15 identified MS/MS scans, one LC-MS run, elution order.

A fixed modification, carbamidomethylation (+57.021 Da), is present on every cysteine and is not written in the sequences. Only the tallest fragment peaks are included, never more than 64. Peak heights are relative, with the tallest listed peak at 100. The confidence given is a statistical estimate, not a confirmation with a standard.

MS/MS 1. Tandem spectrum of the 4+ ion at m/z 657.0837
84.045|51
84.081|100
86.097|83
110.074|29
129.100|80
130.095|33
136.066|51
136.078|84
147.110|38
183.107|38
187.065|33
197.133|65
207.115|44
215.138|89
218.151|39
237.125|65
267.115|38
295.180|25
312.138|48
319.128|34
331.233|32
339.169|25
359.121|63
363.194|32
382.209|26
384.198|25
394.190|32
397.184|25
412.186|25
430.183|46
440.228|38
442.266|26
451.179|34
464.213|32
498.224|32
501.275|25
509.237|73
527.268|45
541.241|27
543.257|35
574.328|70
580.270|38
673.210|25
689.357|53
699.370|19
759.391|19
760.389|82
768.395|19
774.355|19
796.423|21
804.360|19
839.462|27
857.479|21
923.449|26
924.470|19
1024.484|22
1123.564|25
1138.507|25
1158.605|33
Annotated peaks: y1 (147.110), y2 (218.151), y3 (331.233), y5 (574.328), y6 (689.357), y7 (760.389), y8 (923.449), y9 (1024.484), y10 (1123.564), y1-18 (129.100), y4-17 (442.266), b17-18^2 (924.470), a2 (215.138), internal DDQ (359.121), internal TYAD (451.179), Imm-E-18 (84.045), Imm-K-17 (84.081), Imm-L/I (86.097), Imm-Y (136.078)
Plausible peptides:
1. ELSNTAEKEGDKVTVTYADDQLAK | 0.90
Molecular formula: C111H181N29O44
Calculated mass: 2624.2817 Da
Measured neutral mass: 2624.306 Da

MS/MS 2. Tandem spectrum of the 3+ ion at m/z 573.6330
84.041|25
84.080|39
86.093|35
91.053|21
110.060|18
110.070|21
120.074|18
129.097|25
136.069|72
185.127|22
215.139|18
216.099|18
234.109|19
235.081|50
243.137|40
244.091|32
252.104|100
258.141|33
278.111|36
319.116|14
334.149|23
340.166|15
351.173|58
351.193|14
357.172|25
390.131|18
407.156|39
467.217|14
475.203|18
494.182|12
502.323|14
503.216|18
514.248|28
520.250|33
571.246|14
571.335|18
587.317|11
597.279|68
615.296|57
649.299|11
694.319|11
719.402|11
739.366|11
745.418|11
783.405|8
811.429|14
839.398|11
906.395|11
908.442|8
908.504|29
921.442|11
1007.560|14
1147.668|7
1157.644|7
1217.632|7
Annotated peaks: y4 (502.323), y6 (745.418), y7 (908.442), y8 (1007.560), b2 (252.104), b3 (351.173), b4 (514.248), b5 (615.296), b7 (811.429), y2-18 (258.141), b2-18 (234.109), b2-17 (235.081), b3-17 (334.149), b5-18 (597.279), b6-18 (694.319), internal YNE (407.156), internal YNEL (520.250), Imm-K-17 (84.080), Imm-H (110.070)
Plausible peptides:
1. NHVYTPVYNELIEK | 0.99
Molecular formula: C79H119N19O24
Calculated mass: 1717.8675 Da
Measured neutral mass: 1717.877 Da

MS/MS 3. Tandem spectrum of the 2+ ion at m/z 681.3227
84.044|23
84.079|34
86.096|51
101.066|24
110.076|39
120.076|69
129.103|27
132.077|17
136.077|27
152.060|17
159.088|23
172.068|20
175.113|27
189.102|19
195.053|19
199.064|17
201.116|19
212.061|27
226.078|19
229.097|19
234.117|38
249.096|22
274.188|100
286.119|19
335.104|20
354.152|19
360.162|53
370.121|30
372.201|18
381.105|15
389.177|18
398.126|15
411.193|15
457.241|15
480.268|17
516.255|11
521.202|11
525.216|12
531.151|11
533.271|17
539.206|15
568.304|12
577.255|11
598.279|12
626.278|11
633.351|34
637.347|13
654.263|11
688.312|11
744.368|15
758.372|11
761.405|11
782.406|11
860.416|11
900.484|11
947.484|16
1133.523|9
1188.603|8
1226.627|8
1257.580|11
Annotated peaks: y1 (175.113), y2 (274.188), y5 (633.351), y6 (761.405), y7 (947.484), y9 (1133.523), b2 (229.097), b3 (286.119), y3-17 (372.201), y6-17 (744.368), b2-17 (212.061), b4-17 (398.126), internal PFD (360.162), Imm-E-18 (84.044)
Plausible peptides:
1. NNGEWQPFDVR | 0.99
Molecular formula: C60H84N18O19
Calculated mass: 1360.6160 Da
Measured neutral mass: 1360.631 Da

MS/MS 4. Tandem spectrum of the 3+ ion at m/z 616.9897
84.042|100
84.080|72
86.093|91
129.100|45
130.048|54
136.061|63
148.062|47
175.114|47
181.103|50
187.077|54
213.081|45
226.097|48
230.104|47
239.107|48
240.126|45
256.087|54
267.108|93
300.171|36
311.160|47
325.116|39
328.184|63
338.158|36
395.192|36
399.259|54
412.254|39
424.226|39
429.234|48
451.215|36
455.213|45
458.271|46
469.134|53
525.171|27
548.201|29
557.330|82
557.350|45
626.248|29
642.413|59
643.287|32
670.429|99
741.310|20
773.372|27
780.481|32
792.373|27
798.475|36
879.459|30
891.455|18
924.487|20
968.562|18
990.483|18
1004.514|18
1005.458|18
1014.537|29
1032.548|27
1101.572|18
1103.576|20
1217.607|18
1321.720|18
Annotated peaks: y1 (148.062), b4 (458.271), b5 (557.330), b6 (670.429), b7 (798.475), b9 (1032.548), b10 (1103.576), b11 (1217.607), y1-18 (130.048), b7-18 (780.481), b9-18 (1014.537), a6 (642.413), internal DIV (328.184), internal ANIL (412.254), internal TDIV (429.234), Imm-K-17 (84.080)
Plausible peptides:
1. KTDIVIQSM[Oxidation]ANILSGNE | 0.99
Molecular formula: C77H133N21O29S
Calculated mass: 1847.9299 Da
Measured neutral mass: 1847.947 Da

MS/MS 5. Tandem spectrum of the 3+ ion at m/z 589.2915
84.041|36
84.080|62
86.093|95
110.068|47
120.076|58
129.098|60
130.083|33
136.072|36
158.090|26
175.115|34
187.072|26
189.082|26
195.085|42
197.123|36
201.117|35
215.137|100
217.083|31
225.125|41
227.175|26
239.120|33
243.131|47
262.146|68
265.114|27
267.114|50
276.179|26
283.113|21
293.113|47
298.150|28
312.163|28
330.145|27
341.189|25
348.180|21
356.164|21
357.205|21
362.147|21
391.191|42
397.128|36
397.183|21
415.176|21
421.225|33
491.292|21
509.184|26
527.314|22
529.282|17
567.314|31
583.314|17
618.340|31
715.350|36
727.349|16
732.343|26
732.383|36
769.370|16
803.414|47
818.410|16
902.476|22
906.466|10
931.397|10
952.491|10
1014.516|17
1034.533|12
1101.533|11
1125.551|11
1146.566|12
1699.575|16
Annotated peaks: y1 (175.115), y2 (262.146), y3 (391.191), y5 (618.340), y6 (732.383), y7 (803.414), y8 (902.476), b2 (243.131), b9 (1034.533), y1-17 (158.090), y6-17 (715.350), y9-17 (1014.516), b2-18 (225.125), a2 (215.137), parent-18^3 (583.314), internal SEYE (509.184)
Plausible peptides:
1. EIISEYEVANNLESR | 0.99
Molecular formula: C75H120N20O29
Calculated mass: 1764.8530 Da
Measured neutral mass: 1764.853 Da

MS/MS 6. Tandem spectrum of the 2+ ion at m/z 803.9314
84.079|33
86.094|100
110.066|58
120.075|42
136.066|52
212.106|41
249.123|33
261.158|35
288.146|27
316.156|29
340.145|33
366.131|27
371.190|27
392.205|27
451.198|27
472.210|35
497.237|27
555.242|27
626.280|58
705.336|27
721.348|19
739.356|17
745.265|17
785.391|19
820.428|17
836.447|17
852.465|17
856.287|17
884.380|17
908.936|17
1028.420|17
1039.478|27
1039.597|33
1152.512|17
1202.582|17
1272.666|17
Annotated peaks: y2 (261.158), y5 (626.280), y6 (739.356), y7 (852.465), b3 (371.190), y6-18 (721.348), internal LSD (316.156), internal SDY (366.131), Imm-K-17 (84.079), Imm-L/I (86.094)
Plausible peptides:
1. IQEIDGVILSDYNK | 0.90
Molecular formula: C71H115N17O25
Calculated mass: 1605.8250 Da
Measured neutral mass: 1605.848 Da

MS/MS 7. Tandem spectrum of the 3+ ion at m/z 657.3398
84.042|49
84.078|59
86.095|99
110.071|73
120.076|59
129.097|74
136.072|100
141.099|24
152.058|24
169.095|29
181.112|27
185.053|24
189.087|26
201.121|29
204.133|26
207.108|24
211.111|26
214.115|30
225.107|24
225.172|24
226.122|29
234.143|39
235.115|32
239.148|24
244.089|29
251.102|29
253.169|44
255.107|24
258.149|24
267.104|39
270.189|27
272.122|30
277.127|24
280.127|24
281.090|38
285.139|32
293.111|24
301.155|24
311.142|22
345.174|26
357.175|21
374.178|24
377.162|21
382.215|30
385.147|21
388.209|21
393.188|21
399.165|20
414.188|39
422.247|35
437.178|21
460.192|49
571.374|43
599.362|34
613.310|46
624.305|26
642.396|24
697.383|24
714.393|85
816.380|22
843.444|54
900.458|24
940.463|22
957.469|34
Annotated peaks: y3 (422.247), y7 (900.458), b2 (270.189), b5 (599.362), b6 (714.393), b7 (843.444), b8 (957.469), y2-17 (258.149), b2-17 (253.169), b3-17 (382.215), b8-17 (940.463), a5 (571.374), Imm-L/I (86.095)
Plausible peptides:
1. RLETVDENIDYLSFQK | 0.90
Molecular formula: C87H136N22O30
Calculated mass: 1968.9793 Da
Measured neutral mass: 1968.998 Da

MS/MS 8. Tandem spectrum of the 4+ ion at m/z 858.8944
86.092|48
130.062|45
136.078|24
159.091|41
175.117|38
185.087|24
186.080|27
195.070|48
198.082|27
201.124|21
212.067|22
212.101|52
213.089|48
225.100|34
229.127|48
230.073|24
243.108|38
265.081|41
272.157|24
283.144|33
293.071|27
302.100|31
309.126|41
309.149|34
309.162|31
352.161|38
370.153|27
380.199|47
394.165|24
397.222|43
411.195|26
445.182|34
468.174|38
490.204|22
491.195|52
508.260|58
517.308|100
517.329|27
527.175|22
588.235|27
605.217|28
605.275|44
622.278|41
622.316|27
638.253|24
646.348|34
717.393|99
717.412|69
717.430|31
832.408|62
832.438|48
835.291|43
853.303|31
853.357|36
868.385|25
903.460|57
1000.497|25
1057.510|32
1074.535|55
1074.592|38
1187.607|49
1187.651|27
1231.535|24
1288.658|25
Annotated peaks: y1 (175.117), y5 (517.308), y6 (646.348), y7 (717.393), y8 (832.408), y9 (903.460), y11 (1074.535), y12 (1187.607), y13 (1288.658), b2 (212.101), b4 (490.204), b5 (605.217), b7 (853.303), y2-17 (229.127), y10-17 (1000.497), y11-17 (1057.510), b2-17 (195.070), b3-18 (309.126), b7-18 (835.291), internal GNA (243.108), internal TLG (272.157), internal PNA (283.144), internal PPNA (380.199), internal PNAQ (411.195), internal YDM[Oxidation]T (527.175), Imm-Y (136.078), Imm-W (159.091)
Plausible peptides:
1. NPDYDM[Oxidation]TPPNAQNPSANDWTLGNADAEGTLAR | 0.90
Molecular formula: C143H214N42O55S
Calculated mass: 3431.4960 Da
Measured neutral mass: 3431.548 Da

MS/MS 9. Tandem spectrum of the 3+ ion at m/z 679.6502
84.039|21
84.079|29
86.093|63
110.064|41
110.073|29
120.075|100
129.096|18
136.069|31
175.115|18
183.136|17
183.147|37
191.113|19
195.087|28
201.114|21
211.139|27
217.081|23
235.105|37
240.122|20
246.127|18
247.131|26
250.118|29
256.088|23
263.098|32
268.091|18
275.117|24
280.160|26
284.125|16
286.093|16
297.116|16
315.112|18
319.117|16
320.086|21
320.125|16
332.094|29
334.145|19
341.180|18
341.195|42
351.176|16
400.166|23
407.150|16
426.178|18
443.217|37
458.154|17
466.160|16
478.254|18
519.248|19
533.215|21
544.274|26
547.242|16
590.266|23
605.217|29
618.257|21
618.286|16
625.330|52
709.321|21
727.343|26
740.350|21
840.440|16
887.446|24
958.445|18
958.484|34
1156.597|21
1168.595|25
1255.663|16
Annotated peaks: y3 (341.195), y4 (478.254), y5 (625.330), y6 (740.350), y7 (887.446), y8 (958.445), y10 (1168.595), y11 (1255.663), b3-18 (332.094), b5-64 (458.154), b6-64 (605.217), Imm-K-17 (84.079), Imm-H (110.073)
Plausible peptides:
1. DSM[Oxidation]GDFLSPIAFDFHHGK | 0.90
Molecular formula: C92H129N23O28S
Calculated mass: 2035.9098 Da
Measured neutral mass: 2035.929 Da

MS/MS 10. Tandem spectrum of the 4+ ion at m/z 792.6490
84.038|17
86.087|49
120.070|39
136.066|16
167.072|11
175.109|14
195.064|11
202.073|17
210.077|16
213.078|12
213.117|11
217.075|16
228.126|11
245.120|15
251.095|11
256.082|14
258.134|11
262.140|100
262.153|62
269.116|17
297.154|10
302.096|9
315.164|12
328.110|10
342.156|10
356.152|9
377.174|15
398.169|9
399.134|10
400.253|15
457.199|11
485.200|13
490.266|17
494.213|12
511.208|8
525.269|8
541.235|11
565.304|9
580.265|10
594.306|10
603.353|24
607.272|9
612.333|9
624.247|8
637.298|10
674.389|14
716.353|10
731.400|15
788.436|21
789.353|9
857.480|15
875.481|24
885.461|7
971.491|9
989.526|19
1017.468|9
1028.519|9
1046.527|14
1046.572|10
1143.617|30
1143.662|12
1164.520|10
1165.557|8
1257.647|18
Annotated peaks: y2 (262.153), y3 (377.174), y4 (490.266), y5 (603.353), y6 (674.389), y7 (731.400), y8 (788.436), y9 (875.481), y10 (989.526), y11 (1046.527), y12 (1143.617), y13 (1257.647), b4 (315.164), y2-17 (245.120), y9-18 (857.480), y10-18 (971.491), y11-18 (1028.519), b4-18 (297.154), b6-17 (525.269), b10-18 (1017.468), b11-18 (1164.520), b11-17 (1165.557)
Plausible peptides:
1. SGIGINSYENFIQTDASINPGNSGGALIDSR | 0.90
Molecular formula: C134H211N39O50
Calculated mass: 3166.5167 Da
Measured neutral mass: 3166.567 Da

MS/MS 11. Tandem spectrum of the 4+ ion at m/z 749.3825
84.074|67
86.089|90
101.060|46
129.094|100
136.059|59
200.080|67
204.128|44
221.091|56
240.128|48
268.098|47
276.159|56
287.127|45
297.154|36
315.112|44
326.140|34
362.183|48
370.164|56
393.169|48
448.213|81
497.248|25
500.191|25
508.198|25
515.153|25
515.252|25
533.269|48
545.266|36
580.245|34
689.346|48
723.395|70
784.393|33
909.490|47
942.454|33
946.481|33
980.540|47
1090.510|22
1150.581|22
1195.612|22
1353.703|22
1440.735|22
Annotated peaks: y2 (204.128), y4 (448.213), y6 (723.395), y6^2 (362.183), y8 (909.490), y9 (980.540), y11 (1195.612), y13 (1353.703), y14 (1440.735), b2 (221.091), y10-18 (1090.510), b7-18 (689.346), b10-18 (946.481)
Plausible peptides:
1. YGVSAQTIGSVVSSAFSGTSQASVFKEDGK | 0.90
Molecular formula: C130H204N34O47
Calculated mass: 2993.4618 Da
Measured neutral mass: 2993.501 Da

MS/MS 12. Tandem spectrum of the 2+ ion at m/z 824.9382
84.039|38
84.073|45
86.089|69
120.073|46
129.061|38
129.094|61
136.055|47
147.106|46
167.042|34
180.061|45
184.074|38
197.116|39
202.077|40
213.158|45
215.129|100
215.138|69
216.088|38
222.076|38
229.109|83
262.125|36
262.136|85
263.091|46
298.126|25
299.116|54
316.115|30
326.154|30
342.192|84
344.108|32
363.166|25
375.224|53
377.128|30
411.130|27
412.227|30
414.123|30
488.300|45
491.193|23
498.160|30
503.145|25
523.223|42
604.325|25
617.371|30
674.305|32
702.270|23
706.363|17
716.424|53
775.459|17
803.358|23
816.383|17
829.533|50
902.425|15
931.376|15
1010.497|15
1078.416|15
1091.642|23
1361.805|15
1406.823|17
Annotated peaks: y2 (262.136), y3 (375.224), y4 (488.300), y5 (617.371), y6 (716.424), y7 (829.533), a2 (215.138), parent-17^2 (816.383)
Plausible peptides:
1. EISNNDFLVEILDK | 0.90
Molecular formula: C73H117N17O26
Calculated mass: 1647.8356 Da
Measured neutral mass: 1647.862 Da

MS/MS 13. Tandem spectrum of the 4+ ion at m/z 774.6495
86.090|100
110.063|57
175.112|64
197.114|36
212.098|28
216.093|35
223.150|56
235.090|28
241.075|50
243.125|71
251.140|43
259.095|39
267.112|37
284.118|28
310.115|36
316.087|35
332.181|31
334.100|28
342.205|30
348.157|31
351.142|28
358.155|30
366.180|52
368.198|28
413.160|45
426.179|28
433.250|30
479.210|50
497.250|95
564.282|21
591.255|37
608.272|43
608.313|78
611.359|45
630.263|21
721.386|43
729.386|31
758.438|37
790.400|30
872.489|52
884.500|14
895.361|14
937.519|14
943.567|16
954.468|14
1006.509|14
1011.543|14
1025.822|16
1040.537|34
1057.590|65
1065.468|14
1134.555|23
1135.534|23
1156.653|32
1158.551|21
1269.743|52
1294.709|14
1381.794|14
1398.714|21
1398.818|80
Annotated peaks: y5 (611.359), y6 (758.438), y7 (872.489), y9 (1057.590), y10 (1156.653), y11 (1269.743), y12 (1398.714), b3 (366.180), b5 (608.272), b6 (721.386), b9 (1065.468), y9-17 (1040.537), b3-18 (348.157), b5-17 (591.255), b7-18 (790.400), b10-18 (1134.555), b10-17 (1135.534), a2 (223.150), internal EIV (342.205)
Plausible peptides:
1. HIDNQISQESVDSMIEIVNANFSLVHR | 0.90
Molecular formula: C132H211N39O45S
Calculated mass: 3094.5142 Da
Measured neutral mass: 3094.569 Da

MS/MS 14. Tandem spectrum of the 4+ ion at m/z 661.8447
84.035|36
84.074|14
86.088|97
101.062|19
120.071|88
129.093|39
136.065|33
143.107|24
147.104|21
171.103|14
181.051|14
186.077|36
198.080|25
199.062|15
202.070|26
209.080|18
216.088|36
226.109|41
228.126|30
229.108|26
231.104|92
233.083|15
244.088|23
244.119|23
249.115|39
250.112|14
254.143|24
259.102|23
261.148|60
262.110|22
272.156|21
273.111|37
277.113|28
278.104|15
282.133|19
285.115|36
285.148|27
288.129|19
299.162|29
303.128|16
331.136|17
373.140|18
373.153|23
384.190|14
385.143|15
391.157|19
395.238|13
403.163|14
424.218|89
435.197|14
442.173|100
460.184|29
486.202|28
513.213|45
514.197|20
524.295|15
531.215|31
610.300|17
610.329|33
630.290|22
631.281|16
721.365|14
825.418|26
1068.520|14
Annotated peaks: y2 (261.148), y3 (424.218), y5 (610.329), y7 (825.418), y9 (1068.520), b2 (277.113), b3 (391.157), y6-17 (721.365), b2-18 (259.102), b3-18 (373.153), b4-18 (460.184), b5-18 (531.215), b6-18 (630.290), b6-17 (631.281), a2 (249.115), internal TGL (272.156), internal SQS-18 (285.115), internal SQS (303.128)
Plausible peptides:
1. EFNSAVFTGLVQGIIDQSQSVYNK | 0.90
Molecular formula: C118H182N30O39
Calculated mass: 2643.3180 Da
Measured neutral mass: 2643.350 Da

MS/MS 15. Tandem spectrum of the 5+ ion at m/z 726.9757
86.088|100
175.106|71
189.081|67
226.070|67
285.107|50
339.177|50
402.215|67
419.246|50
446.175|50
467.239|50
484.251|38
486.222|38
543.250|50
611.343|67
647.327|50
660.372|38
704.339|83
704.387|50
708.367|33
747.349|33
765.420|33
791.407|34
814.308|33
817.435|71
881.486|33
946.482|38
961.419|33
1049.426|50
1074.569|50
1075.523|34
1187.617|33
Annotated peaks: y3 (419.246), y5 (647.327), y6 (704.339), y7 (817.435), y8 (946.482), y9 (1074.569), y10 (1187.617), b2 (189.081), b5 (446.175), y3-17 (402.215)
Plausible peptides:
1. TSAADFNNQTPQLDQAQTLANTLIQELGNNPFR | 0.85
2. TSAADFNNQTPQINQAQTLANTLIQELGNNPFR with an M+1 precursor | 0.05
Different peptides fit this precursor.
Molecular formula: C155H244N46O55
Calculated mass: 3629.7710 Da
Measured neutral mass: 3629.842 Da

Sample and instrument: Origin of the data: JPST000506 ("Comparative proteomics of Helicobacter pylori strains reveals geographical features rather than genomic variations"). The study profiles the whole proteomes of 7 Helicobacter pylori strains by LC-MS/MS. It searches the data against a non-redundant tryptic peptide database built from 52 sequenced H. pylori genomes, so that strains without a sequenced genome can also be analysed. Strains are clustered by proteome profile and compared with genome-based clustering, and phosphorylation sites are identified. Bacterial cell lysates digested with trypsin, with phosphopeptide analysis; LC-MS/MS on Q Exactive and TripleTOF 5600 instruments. The sample: organism: Helicobacter pylori. Proteins were cut into peptides with trypsin.